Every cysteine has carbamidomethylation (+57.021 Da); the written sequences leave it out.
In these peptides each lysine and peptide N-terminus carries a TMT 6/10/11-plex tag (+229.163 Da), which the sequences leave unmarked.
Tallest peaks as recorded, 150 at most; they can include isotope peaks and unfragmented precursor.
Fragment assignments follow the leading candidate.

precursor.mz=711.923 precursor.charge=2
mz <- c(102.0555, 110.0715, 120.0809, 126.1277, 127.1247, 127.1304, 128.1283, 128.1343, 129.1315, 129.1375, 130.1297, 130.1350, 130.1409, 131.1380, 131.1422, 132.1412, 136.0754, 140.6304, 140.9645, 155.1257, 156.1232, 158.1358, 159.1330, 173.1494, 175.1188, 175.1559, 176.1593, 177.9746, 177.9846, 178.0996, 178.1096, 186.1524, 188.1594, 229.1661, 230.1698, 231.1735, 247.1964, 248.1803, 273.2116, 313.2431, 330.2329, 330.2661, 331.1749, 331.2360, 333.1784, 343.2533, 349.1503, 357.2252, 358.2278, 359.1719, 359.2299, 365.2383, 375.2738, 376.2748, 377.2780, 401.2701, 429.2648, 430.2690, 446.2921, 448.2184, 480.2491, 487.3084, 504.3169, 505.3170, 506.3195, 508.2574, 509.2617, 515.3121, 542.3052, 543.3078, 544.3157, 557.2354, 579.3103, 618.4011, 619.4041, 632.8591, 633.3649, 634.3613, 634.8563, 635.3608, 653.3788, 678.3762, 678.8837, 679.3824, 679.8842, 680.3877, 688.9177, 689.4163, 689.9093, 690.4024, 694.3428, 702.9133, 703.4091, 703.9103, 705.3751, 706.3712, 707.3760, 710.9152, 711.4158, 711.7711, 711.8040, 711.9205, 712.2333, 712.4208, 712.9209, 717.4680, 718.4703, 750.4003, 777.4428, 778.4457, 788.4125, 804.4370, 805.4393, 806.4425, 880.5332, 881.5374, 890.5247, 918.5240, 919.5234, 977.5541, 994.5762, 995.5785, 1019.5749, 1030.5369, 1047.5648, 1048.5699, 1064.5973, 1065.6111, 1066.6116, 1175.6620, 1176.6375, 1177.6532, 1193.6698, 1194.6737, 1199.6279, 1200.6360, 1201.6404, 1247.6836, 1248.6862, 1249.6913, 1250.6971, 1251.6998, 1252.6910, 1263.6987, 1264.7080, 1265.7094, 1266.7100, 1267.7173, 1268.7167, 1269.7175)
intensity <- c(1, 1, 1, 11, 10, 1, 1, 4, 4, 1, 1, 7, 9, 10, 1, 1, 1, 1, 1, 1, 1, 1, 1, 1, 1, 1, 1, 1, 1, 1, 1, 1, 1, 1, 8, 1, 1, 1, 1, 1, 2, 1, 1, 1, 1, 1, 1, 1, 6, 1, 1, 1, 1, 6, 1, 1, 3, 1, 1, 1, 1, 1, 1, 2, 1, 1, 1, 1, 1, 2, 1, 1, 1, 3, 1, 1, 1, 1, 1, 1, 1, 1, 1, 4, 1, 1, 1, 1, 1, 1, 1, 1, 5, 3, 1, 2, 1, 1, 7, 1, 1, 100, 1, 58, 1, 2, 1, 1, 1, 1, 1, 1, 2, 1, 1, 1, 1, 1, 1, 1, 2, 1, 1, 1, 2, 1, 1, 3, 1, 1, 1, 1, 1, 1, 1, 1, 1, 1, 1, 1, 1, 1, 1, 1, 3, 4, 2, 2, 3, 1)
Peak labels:
mz,ion
376.2748,y1 +K
505.3170,y2 +E
618.4011,y3 +L
717.4680,y4 +V
880.5332,y5 +Y
994.5762,y6 +N
1065.6111,y7 +A
358.2278,b1 +Q
429.2648,b2 +A
543.3078,b3 +N
706.3712,b4 +Y
805.4393,b5 +V
918.5240,b6 +L
1047.5648,b7 +E
487.3084,y2-H2O
977.5541,y6-NH3
788.4125,b5-NH3
1030.5369,b7-NH3
330.2329,a1
401.2701,a2
515.3121,a3
678.3762,a4
777.4428,a5
890.5247,a6
1019.5749,a7
702.9133,prec-H2O++
703.4091,prec-NH3++
711.9205,prec++
349.1503,int(ANY)
448.2184,int(ANYV)
102.0555,imm E
136.0754,imm Y
230.1698,cleaved tag
126.1277,reporter ion
127.1247,reporter ion
127.1304,reporter ion
128.1283,reporter ion
128.1343,reporter ion
129.1315,reporter ion
129.1375,reporter ion
130.1297,reporter ion
130.1350,reporter ion
130.1409,reporter ion
131.1380,reporter ion
131.1422,reporter ion
132.1412,reporter ion M+1
231.1735,cleaved tag M+1
331.2360,a1 M+1
359.2299,b1 M+1
377.2780,y1 M+1
430.2690,b2 M+1
506.3195,y2 M+1
544.3157,b3 M+1
619.4041,y3 M+1
703.9103,prec-NH3++ M+1
707.3760,b4 M+1
712.4208,prec++ M+1
712.9209,prec++ M+2
718.4703,y4 M+1
778.4457,a5 M+1
806.4425,b5 M+1
881.5374,y5 M+1
919.5234,b6 M+1
995.5785,y6 M+1
1048.5699,b7 M+1
1066.6116,y7 M+1
Match: QANYVLEK (firm)
Chemical formula: C59[13C]8H109N13[15N]2O18 | Cleavages seen: 7 of 7 | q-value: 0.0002 | Measured neutral mass: 1421.831 Da

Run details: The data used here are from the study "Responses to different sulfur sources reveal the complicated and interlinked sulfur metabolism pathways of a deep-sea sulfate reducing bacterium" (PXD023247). Sampled organism(s): Oceanidesulfovibrio marinus. Cells lysed by sonication in 8 M urea; reduced, alkylated, trypsin digested; TMT labelled, pooled; high-pH reverse-phase fractionation; nanoLC-MS/MS on Q Exactive Plus, NSI positive mode, data-dependent acquisition. Recorded for this sample: run type: fraction series; strain: CS1; material: cells. The protein sample was treated with trypsin for digestion. The instrument was Q Exactive Plus, and the fragmentation method was HCD.